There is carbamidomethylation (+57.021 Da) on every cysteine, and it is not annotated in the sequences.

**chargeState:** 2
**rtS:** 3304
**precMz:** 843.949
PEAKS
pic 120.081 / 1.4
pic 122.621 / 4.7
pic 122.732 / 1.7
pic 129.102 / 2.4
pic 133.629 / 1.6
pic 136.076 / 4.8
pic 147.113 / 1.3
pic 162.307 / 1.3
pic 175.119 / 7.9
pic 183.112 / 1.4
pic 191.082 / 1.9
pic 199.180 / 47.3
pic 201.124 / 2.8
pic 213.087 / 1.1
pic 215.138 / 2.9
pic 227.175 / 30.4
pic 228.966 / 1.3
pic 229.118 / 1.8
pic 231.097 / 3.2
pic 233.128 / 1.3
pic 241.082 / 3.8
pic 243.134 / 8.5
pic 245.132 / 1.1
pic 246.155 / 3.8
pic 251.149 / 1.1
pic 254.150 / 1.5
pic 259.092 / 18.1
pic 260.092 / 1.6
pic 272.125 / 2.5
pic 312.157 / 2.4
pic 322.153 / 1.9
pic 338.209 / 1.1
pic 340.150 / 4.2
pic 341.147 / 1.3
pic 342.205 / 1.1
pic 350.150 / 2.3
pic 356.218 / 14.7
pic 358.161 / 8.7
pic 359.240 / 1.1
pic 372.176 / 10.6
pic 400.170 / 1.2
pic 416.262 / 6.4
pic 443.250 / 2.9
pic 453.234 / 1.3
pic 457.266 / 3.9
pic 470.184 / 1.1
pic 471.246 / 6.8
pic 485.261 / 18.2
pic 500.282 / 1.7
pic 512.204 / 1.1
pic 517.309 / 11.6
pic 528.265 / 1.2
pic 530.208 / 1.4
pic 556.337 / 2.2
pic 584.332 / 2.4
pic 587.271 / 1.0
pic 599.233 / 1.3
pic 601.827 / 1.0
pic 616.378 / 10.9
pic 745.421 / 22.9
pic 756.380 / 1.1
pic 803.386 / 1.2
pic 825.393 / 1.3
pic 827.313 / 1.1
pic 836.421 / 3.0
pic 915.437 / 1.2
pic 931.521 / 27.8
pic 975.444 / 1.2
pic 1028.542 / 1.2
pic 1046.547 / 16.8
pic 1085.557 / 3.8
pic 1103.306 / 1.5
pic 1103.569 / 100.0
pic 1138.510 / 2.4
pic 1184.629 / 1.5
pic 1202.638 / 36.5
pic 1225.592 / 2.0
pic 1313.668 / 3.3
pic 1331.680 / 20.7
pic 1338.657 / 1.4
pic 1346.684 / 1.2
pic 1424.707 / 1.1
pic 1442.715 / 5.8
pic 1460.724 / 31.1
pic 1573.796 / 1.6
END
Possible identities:
- IIEEVGDSVEVTGLAR - confident
Modified residues: none
Explained intensity: 88%
Order not shown by the fragments: S8-V9
Fragment assignments: y_1 = 175.119 | internal-VT-18 = 183.112 | a_2 = 199.180 | internal-VT = 201.124 | internal-IE-28 = 215.138 | b_2 = 227.175 | internal-EV = 229.118 | internal-EE-28 = 231.097 | internal-EE-18 = 241.082 | internal-IE = 243.134 | y_2 = 246.155 | internal-EE = 259.092 | internal-VGD = 272.125 | b_3-18 = 338.209 | internal-EEV-18 = 340.150 | b_3 = 356.218 | internal-EEV = 358.161 | y_3 = 359.240 | internal-IEE = 372.176 | y_4 = 416.262 | a_4 = 457.266 | internal-IEEV = 471.246 | b_4 = 485.261 | y_5-17 = 500.282 | y_5 = 517.309 | a_5 = 556.337 | b_5 = 584.332 | y_12(2+) = 601.827 | y_6 = 616.378 | y_7 = 745.421 | b_7 = 756.380 | b_8-18 = 825.393 | y_9 = 931.521 | y_10-18 = 1028.542 | y_10 = 1046.547 | y_11-18 = 1085.557 | y_11 = 1103.569 | y_12-18 = 1184.629 | y_12 = 1202.638 | y_13-18 = 1313.668 | y_13 = 1331.680 | y_14-18 = 1442.715 | y_14 = 1460.724 | y_15 = 1573.796

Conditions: Recorded for this sample: organism: Metallosphaera javensis and Candidatus Micrarchaeota ARM-1; material: whole cells; treatment: co-culture with symbiont ARM-1. The proteins had been digested by trypsin. Which instrument and fragmentation? Orbitrap Exploris 480 and HCD.